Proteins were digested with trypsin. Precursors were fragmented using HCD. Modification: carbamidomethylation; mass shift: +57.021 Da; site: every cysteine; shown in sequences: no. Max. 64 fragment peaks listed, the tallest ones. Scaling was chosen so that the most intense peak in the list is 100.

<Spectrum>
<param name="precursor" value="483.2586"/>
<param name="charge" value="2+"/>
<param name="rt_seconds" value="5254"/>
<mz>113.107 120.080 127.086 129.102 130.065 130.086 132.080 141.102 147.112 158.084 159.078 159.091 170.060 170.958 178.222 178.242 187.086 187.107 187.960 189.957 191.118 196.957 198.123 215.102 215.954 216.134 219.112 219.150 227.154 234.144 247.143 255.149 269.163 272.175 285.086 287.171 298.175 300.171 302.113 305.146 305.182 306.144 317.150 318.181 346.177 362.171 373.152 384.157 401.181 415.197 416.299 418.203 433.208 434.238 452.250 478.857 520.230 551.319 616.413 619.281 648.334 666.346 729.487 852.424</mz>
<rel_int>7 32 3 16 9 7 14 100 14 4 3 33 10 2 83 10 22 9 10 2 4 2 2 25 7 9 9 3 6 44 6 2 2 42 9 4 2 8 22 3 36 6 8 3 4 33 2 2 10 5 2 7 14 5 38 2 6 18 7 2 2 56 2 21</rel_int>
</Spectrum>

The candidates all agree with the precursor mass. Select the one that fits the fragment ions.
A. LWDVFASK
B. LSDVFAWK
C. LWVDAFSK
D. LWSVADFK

A, LWDVFASK.

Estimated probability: 99%
Fragment annotation: 120.080 [Imm-F], 129.102 [y1-18], 130.086 [y1-17], 147.112 [y1], 159.078 [int AS], 159.091 [Imm-W], 187.107 [int DV-28], 191.118 [int FA-28], 215.102 [int DV], 216.134 [y2-18], 219.112 [int FA], 219.150 [int VF-28], 234.144 [y2], 247.143 [int VF], 272.175 [a2], 287.171 [y3-18], 300.171 [b2], 302.113 [int WD], 305.182 [y3], 306.144 [int FAS], 318.181 [int VFA], 362.171 [int DVF], 401.181 [int WDV], 415.197 [b3], 418.203 [y7-17(2+)], 433.208 [int DVFA], 434.238 [y4-18], 452.250 [y4], 551.319 [y5], 648.334 [y6-18], 666.346 [y6], 852.424 [y7]